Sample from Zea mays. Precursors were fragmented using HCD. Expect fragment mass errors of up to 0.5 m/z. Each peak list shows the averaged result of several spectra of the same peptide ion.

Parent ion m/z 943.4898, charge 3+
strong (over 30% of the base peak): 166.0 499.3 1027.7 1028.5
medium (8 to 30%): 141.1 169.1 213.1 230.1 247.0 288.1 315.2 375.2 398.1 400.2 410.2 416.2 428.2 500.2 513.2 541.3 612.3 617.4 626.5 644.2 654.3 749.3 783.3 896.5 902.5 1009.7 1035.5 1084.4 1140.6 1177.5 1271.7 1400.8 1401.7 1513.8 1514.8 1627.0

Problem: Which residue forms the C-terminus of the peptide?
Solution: Lysine [K].

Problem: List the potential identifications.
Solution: VM(+15.99)QTWLPASTALLEMMIFHLPSPAK (confidence 99%)

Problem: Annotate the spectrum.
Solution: y3+ = 315.2; y5+ = 499.3; y6+ = 612.3; y7+ = 749.3; y8+ = 896.5; y9+ = 1009.7; y10+ = 1140.6; y11+ = 1271.7; y12+ = 1400.8; y13+ = 1513.8; y14+ = 1627.0; y19++ = 1027.7; y20++ = 1084.4; y21++ = 1177.5; b2+ = 247.0; b3+ = 375.2; b5-H2O+ = 644.2; y5+ M+1 = 500.2; y12+ M+1 = 1401.7; y13+ M+1 = 1514.8